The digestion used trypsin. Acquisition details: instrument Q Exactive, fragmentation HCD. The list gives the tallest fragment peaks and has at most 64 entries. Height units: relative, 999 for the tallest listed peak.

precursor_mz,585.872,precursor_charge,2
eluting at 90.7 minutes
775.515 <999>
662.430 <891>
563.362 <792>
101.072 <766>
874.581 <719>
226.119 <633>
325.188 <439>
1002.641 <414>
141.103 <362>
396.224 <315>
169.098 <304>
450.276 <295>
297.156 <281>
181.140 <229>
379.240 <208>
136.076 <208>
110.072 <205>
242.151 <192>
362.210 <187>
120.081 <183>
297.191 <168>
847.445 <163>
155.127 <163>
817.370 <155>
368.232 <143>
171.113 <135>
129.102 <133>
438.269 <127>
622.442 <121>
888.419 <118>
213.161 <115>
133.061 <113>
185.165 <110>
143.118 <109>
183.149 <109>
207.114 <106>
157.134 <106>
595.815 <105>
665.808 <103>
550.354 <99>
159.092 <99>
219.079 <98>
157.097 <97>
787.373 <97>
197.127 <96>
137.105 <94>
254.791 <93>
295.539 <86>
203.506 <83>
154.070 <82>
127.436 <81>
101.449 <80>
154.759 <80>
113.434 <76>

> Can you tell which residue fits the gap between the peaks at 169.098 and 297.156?
A difference of 128.058 is observed; it matches glutamine (Q), residue mass 128.059.

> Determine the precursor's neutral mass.
In daltons, 1169.729, from (m/z − 1.00728) × 2.

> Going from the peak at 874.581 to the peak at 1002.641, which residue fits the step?
Gap of 128.060 observed, consistent with residue mass 128.059 for glutamine (Q).

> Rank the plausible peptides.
{"APQVLVLAPTR[Label:13C(6)]": "confident"}

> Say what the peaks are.
y1+ = 181.140, y3+ = 379.240, y4+ = 450.276, y5+ = 563.362, y6+ = 662.430, y7+ = 775.515, y8+ = 874.581, y9+ = 1002.641, y10++ = 550.354, b2+ = 169.098, b3+ = 297.156, b4+ = 396.224, y3-NH3+ = 362.210, a2+ = 141.103, a4+ = 368.232, internal VL-CO = 185.165, internal VL = 213.161, internal PQ = 226.119, internal PQV = 325.188, internal PQVL = 438.269, imm. Q = 101.072